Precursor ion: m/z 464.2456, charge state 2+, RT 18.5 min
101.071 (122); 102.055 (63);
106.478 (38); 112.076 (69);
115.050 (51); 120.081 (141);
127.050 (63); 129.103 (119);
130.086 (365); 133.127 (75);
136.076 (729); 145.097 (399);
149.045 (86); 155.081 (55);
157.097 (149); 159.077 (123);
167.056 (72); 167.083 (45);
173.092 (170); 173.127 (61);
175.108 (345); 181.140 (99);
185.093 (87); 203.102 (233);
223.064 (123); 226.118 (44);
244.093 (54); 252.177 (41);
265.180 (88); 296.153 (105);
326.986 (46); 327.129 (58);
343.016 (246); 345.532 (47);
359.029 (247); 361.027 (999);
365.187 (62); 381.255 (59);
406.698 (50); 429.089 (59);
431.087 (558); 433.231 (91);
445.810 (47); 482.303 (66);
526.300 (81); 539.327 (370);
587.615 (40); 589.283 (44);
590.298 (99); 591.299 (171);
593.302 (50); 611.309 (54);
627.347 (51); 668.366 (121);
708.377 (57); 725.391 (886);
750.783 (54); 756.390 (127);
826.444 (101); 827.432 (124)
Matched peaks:
y1+	181.140
y3+	381.255
y4+	482.303
y5+	539.327
y6+	668.366
y7+	725.391
y8+	826.444
b2+	203.102
b2-H2O+	185.093
a2+	175.108
internal-GEG	244.093
imm. E	102.055
Proposed sequence: TTGEGTSLR[+6.0201]
ID confidence: 0.99
Also possible: none in contention
PTMs: a heavy SILAC label on R9 | Elemental formula: C30[13C]6H64N12O16 | Precursor mass error: +0.2 ppm | Explained intensity: 27% | Backbone bonds with an ion: 7 of 8 | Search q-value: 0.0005 | Species: Homo sapiens | Precursor neutral mass: 926.477 Da | Order not fixed by the main ion series: S7-L8

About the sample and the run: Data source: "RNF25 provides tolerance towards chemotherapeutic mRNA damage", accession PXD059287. The biological material was derived from Homo sapiens. SILAC HAP1 lysates (RIPA, 500 mM NaCl, sonication) pooled 1:1:1, acetone precipitated, trypsin digested; diGly antibody or TiO2 enrichment, SCX fractionation, StageTips; nanoLC C18 55 cm, DDA top15 HCD on Orbitrap. Sample details: strain: HAP1; material: cells; dose: 5 µM; time: 4 hours; extract: diGly (ubiquitin remnant) peptide enrichment. Enzyme: trypsin. Tandem mass spectra were obtained on Q Exactive Plus by means of HCD fragmentation.